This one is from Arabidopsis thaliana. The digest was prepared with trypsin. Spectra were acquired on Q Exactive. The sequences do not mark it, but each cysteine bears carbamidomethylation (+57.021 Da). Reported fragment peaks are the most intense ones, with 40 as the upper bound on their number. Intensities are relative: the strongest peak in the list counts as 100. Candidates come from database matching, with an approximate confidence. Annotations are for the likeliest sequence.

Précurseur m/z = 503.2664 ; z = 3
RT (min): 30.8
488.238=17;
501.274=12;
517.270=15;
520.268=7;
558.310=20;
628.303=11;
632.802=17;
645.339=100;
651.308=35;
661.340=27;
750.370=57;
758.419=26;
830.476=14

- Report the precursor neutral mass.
  1506.777 Da, obtained as 3 × (m/z − 1.00728).

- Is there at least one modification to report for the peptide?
  No, nothing to report.

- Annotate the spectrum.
  501.274 -> y(4) | 558.310 -> y(5) +G | 645.339 -> y(6) +S | 758.419 -> y(7) +I | 488.238 -> b(4) | 651.308 -> b(5) +Y | 750.370 -> b(6) +V | 632.802 -> b(11)(2+) | 628.303 -> y(6)-17

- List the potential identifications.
  TEEKYVISGWAPK, 99%

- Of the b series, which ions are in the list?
  b4, b5, b6 and b11.

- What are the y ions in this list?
  y4, y5, y6 and y7.